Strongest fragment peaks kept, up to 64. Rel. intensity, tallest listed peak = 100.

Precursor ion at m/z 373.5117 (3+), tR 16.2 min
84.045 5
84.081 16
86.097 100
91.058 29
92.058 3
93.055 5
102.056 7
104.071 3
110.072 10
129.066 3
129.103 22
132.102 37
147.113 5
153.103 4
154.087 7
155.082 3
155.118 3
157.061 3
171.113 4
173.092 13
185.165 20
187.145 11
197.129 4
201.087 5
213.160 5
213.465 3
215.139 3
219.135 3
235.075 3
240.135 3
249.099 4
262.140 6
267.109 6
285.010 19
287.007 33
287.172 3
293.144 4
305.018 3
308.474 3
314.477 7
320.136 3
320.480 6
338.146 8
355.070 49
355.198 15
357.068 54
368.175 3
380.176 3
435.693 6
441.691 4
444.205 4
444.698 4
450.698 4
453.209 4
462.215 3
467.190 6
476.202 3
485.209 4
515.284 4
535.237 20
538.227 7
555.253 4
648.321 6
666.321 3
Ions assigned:
- y1, 132.102
- y2, 219.135
- b2, 201.087
- b3, 338.146
- b4, 467.190
- b5, 538.227
- b6, 666.321
- b8²⁺, 450.698
- b3-H2O, 320.136
- b8-H2O²⁺, 441.691
- b9-H2O²⁺, 485.209
- a2, 173.092
- Imm-E-H2O, 84.045
- Imm-K-NH3, 84.081
- Imm-L/I, 86.097
- Imm-E, 102.056
- Imm-H, 110.072
Matches:
1. AEHEAKM[+15.9949]SSL | near certain
Modified residues: oxidation on M7
Matched intensity: 36%
Bond coverage: 7 of 9
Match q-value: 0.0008
From protein: Uveal autoantigen with coiled-coil domains and ankyrin repeats (UACA, Q9BZF9)
Organism: Homo sapiens
Order not fixed by the main ion series: A1-E2, M7-S8

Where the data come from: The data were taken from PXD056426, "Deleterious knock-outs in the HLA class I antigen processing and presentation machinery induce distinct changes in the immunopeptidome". Source organism: Homo sapiens. Conditions of this sample: strain: HAP1; material: cultured cells; extract: HLA class I immunopeptides (W6/32 immunoprecipitation). Protease: none. MS instrument: Q Exactive HF | fragmentation: HCD.